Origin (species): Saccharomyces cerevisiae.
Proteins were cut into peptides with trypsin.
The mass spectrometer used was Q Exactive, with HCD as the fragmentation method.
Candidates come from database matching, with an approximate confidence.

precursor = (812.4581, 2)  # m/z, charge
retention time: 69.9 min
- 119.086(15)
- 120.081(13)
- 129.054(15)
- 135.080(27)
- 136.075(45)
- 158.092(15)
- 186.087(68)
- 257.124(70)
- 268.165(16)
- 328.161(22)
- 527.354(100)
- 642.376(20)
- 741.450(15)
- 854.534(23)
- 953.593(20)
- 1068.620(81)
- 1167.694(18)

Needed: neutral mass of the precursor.
Mass (neutral) 1622.902 Da, computed as (m/z − 1.00728) × 2.

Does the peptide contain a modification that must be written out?
None.

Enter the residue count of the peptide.
Length: 16 residues.

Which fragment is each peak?
527.354 [y5]; 642.376 [y6 +D]; 741.450 [y7 +V]; 854.534 [y8 +I]; 953.593 [y9 +V]; 1068.620 [y10 +D]; 1167.694 [y11 +V]; 186.087 [b2 +NA]; 257.124 [b3 +A]; 328.161 [b4 +A]; 158.092 [a2]

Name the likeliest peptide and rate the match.
NAAAEVDVIVDPLLGK (0.90)

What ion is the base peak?
At m/z 527.354 the ion is y5, which denotes the last 5 residues (PLLGK), charge 1+.